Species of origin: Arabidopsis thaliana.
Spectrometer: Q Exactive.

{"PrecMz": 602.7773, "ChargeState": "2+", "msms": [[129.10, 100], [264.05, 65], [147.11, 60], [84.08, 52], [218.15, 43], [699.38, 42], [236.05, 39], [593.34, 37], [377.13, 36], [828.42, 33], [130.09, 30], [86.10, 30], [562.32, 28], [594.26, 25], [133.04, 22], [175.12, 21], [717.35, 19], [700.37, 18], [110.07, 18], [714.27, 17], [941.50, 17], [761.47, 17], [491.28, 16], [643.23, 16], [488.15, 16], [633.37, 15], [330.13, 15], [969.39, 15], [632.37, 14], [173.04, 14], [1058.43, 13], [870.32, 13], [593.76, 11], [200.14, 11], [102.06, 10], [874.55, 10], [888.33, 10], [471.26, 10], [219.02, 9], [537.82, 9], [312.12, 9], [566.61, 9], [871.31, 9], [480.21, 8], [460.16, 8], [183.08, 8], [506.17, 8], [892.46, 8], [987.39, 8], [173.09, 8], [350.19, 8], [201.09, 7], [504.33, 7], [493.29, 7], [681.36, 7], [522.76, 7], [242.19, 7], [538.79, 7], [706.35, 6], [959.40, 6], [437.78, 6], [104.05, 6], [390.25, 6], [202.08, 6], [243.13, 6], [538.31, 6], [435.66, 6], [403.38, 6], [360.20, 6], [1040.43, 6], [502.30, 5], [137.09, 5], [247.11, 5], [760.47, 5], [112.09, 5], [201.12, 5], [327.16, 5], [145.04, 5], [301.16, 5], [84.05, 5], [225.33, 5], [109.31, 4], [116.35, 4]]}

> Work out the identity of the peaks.
147.11 → y1 +K
218.15 → y2 +A
491.28 → y5 +SSV
562.32 → y6 +A
699.38 → y7 +H
350.19 → y7^2
828.42 → y8 +E
941.50 → y9 +L
471.26 → y9^2
264.05 → b2 +CC[Carbamidomethyl]
377.13 → b3 +L
506.17 → b4 +E
643.23 → b5 +H
714.27 → b6 +A
888.33 → b8 +SS
987.39 → b9 +V
1058.43 → b10 +A
129.10 → y1-H2O
130.09 → y1-NH3
200.14 → y2-H2O
201.12 → y2-NH3
681.36 → y7-H2O
870.32 → b8-H2O
435.66 → b8-H2O^2
969.39 → b9-H2O
1040.43 → b10-H2O
236.05 → a2
959.40 → a9
593.76 → precursor-H2O^2
594.26 → precursor-NH3^2
243.13 → int. LE
84.05 → Imm-E-H2O
84.08 → Imm-K-NH3
86.10 → Imm-L/I
102.06 → Imm-E
110.07 → Imm-H
133.04 → Imm-C(cam)
700.37 → y7 iso1
871.31 → b8-H2O iso1

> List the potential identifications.
  CC[Carbamidomethyl]LEHASSVAK (confidence 99%)

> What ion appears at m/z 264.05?
The ion observed at m/z 264.05 is b2. It represents the first 2 residues (CC), charge 1+.

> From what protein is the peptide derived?
Chaperonin 60 subunit beta 3, chloroplastic (CPN60B3, C0Z361), residues 555 to 565.

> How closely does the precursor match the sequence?
Using the theoretical m/z of 602.7761, one obtains an error of +2.0 ppm.

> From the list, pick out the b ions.
b2, b3, b4, b5, b6, b8, b9 and b10.